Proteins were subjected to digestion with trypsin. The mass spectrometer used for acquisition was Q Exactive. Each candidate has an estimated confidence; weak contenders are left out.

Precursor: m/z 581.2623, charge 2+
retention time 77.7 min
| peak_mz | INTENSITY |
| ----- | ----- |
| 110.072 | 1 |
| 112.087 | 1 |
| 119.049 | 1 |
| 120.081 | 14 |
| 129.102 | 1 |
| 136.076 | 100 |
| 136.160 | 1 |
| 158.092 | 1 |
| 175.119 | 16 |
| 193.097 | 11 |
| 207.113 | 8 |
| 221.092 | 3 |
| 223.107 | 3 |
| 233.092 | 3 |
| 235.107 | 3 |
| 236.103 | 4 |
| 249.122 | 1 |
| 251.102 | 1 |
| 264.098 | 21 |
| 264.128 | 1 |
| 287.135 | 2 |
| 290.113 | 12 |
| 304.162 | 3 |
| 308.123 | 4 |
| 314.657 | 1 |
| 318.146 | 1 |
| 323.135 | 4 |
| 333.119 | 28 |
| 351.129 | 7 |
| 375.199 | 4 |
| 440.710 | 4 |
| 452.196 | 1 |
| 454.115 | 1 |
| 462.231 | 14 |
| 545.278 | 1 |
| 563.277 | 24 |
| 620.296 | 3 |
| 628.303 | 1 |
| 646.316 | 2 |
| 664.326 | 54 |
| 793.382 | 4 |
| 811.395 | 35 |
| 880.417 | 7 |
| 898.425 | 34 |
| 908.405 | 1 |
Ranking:
1. [Carbamyl]-GYSFTTSAER | favoured
Precursor neutral mass: 1160.510 Da
Fragment ions: 112.087 (imm. R-NH3), 120.081 (imm. F), 136.076 (imm. Y), 158.092 (y1-NH3), 175.119 (y1), 207.113 (int SF-CO), 223.107 (int YS-CO), 233.092 (int YS-H2O), 235.107 (int SF), 236.103 (a2), 249.122 (int FT), 251.102 (int YS), 264.098 (b2), 287.135 (y2-NH3), 304.162 (y2), 323.135 (a3), 333.119 (b3-H2O), 351.129 (b3), 375.199 (y3), 440.710 (y8-H2O^2), 462.231 (y4), 563.277 (y5), 646.316 (y6-H2O), 664.326 (y6), 793.382 (y7-H2O), 811.395 (y7), 880.417 (y8-H2O), 898.425 (y8)